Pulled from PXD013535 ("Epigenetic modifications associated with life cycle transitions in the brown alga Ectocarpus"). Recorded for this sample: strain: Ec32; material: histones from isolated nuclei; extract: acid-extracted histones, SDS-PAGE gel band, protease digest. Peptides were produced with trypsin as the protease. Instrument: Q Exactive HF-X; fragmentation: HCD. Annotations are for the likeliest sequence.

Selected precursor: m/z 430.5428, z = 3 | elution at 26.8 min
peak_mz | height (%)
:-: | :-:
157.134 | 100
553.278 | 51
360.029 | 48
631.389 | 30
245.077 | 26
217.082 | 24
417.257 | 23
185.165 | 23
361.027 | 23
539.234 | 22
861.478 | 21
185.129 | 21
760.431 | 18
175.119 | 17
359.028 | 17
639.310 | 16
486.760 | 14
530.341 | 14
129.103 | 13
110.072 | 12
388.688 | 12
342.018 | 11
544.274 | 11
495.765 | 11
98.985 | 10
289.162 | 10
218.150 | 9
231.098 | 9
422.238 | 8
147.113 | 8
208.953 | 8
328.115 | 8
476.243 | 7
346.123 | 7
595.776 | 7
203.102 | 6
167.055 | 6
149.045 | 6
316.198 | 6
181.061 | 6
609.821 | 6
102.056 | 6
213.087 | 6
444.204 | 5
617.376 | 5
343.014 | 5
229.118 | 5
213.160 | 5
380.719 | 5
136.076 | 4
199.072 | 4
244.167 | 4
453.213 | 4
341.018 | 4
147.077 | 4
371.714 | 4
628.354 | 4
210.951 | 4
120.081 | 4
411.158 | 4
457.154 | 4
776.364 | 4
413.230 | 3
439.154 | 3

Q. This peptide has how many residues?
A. The peptide is 11 residues long.

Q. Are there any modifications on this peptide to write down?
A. Negative.

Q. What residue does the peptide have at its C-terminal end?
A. R = arginine.

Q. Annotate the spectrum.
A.
| m/z | ion |
|---|---|
| 175.119 | y1 |
| 476.243 | y4 |
| 639.310 | y5 |
| 776.364 | y6 |
| 388.688 | y6²⁺ |
| 453.213 | y7²⁺ |
| 539.234 | y9²⁺ |
| 595.776 | y10²⁺ |
| 213.160 | b2 |
| 444.204 | y7-H2O²⁺ |
| 185.165 | a2 |
| 102.056 | imm. E |
| 110.072 | imm. H |
| 136.076 | imm. Y |

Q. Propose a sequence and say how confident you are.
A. VIGDEHYETAR 99%
Apparently also in the isolation window: ALDETETIKNR, 3+, precursor 430.56. Ions: b2 185.129, y2 289.162, y3 417.257, y4 530.341, y5 631.389, y6 760.431, y7 861.478